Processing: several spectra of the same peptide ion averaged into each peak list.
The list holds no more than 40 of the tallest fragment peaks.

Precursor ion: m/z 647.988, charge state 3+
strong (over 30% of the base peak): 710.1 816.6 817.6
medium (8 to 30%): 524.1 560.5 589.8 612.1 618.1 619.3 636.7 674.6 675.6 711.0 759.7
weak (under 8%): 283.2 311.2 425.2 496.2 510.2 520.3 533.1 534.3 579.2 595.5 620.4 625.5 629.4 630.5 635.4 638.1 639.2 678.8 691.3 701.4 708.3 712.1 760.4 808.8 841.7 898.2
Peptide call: FYNVALDTGDKVVQC[+57.0215]GR
Reliability: very strong, 99%
Mods: carbamidomethylation on C15
Theoretical neutral mass: 1940.9414 Da
Share of listed intensity explained: 62%
Cleavages seen: 9 of 16
Taxon: Rattus norvegicus
Explained peaks:
* 520.3 = y4
* 619.3 = y5
* 560.5 = y10^2
* 618.1 = y11^2
* 674.6 = y12^2
* 710.1 = y13^2
* 759.7 = y14^2
* 816.6 = y15^2
* 898.2 = y16^2
* 311.2 = b2
* 425.2 = b3
* 708.3 = b6
* 283.2 = a2
* 620.4 = y5 iso1

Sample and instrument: Sample organism: Rattus norvegicus. Tandem mass spectra were obtained by CID. MS2 resolution: low (0.5 m/z tolerance).